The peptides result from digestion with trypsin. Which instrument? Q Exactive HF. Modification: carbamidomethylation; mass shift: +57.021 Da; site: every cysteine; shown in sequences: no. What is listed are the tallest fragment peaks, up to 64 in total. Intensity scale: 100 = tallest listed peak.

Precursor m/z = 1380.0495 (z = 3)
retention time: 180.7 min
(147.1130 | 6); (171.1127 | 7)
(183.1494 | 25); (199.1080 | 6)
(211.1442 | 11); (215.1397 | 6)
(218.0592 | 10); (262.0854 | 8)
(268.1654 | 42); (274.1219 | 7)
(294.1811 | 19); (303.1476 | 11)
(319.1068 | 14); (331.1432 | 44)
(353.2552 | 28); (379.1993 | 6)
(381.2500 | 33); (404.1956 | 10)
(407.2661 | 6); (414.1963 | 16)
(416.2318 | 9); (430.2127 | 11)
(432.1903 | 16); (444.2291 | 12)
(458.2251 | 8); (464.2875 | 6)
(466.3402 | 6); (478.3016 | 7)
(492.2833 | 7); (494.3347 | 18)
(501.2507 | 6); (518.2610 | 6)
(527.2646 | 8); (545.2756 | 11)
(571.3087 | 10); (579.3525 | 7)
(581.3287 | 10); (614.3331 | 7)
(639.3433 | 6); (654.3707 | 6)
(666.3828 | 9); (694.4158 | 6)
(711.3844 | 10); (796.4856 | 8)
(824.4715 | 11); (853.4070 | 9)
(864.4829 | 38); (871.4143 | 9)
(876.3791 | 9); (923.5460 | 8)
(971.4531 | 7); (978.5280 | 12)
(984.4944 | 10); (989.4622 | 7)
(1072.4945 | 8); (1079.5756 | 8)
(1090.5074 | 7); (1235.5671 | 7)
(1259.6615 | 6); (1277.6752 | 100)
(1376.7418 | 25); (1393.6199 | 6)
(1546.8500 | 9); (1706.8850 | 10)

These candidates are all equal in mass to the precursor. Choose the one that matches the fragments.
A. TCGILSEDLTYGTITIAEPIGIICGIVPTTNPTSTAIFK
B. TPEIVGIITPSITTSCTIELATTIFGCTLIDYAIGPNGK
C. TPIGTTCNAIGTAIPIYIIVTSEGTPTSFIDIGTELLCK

Option: A; peptide: TCGILSEDLTYGTITIAEPIGIICGIVPTTNPTSTAIFK. Matched b and y ion counts: 21 for A, 2 for B and 4 for C.

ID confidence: 99%
Labelled peaks:
  147.1130 y1
  171.1127 int. GI
  183.1494 int. PI-CO
  199.1080 int. PT
  211.1442 int. PI
  215.1397 int. LT
  218.0592 int. CG
  262.0854 b2
  268.1654 int. PIG
  274.1219 int. IC
  294.1811 y2
  319.1068 b3
  331.1432 int. CGI
  381.2500 int. PIGI
  404.1956 a4
  407.2661 y3
  414.1963 int. PTTN
  430.2127 int. CGIV
  432.1903 b4
  444.2291 int. CGIL
  458.2251 int. PTSTA
  478.3016 y4
  494.3347 int. PIGII
  527.2646 b5-H2O
  545.2756 b5
  571.3087 int. PTSTAI
  579.3525 y5
  639.3433 y12++
  666.3828 y6
  864.4829 y8
  876.3791 b8
  971.4531 b9-H2O
  978.5280 y9
  989.4622 b9
  1072.4945 b10-H2O
  1079.5756 y10
  1090.5074 b10
  1235.5671 b11-H2O
  1259.6615 y12-H2O
  1277.6752 y12
  1376.7418 y13
  1393.6199 b13-H2O
  1546.8500 y15
  1706.8850 y16